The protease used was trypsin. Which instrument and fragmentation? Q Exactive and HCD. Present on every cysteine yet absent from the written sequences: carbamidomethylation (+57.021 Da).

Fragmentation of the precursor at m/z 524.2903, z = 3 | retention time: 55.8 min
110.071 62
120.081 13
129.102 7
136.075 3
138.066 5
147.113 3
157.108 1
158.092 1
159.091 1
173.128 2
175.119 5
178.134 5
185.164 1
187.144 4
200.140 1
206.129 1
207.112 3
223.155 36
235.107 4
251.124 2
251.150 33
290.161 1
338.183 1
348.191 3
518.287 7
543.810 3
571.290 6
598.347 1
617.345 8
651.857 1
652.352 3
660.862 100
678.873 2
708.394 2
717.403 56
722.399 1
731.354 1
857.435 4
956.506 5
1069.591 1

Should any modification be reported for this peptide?
None.

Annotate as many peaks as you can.
y1 +R = 175.119; y5 = 571.290; y9++ = 543.810; y10++ +F = 617.345; y11++ +S = 660.862; y12++ +L = 717.403; b2 +HL = 251.150; b3 +S = 338.183; y1-H2O = 157.108; y1-NH3 = 158.092; y7-NH3 = 857.435; y8-NH3 = 956.506; y9-NH3 = 1069.591; y11-H2O++ = 651.857; y11-NH3++ = 652.352; y12-H2O++ = 708.394; a2 = 223.155; parent-H2O+++ = 518.287; SF-CO internal = 207.112; SF internal = 235.107; LSF internal = 348.191; Imm-H = 110.071; Imm-F = 120.081

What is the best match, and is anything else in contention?
HLSFIVRFPNQGR
Conf.: confident, 99%
Could also be: nothing close